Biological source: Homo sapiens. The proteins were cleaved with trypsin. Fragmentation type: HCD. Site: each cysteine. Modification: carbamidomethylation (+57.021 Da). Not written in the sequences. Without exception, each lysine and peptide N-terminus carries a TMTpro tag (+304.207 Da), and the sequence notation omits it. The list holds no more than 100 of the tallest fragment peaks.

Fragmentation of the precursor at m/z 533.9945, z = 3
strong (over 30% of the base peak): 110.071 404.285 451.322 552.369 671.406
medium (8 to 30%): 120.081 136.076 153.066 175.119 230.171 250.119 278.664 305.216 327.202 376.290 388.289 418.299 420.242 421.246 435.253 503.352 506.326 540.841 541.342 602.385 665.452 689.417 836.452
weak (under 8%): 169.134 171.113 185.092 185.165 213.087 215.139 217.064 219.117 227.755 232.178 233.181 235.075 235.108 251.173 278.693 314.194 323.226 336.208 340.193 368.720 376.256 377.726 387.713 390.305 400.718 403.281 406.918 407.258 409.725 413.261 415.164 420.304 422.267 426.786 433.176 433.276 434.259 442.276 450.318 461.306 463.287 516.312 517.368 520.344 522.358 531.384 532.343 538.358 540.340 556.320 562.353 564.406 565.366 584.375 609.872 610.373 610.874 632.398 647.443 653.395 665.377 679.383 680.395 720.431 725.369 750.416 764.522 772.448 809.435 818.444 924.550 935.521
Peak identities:
ion	m/z
y1	451.322
y2	552.369
y3	665.452
y4	764.522
b1	404.285
b3	602.385
b4	689.417
b5	836.452
b6	935.521
y3-H2O	647.443
b3-H2O	584.375
b4-H2O	671.406
b5-H2O	818.444
a1	376.290
internal PTSM(+15.99)	433.176
cleaved tag	305.216
Best match: VPTSM(+15.99)VLTK
P(correct): 99%
Elemental formula: C59[13C]14H128N12[15N]4O20S
Precursor mass error: +3.4 ppm
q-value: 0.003
Protein match: Mitochondrial antiviral-signaling protein (MAVS, Q7Z434)
Precursor neutral mass: 1598.962 Da
Order taken from the database: P2-T3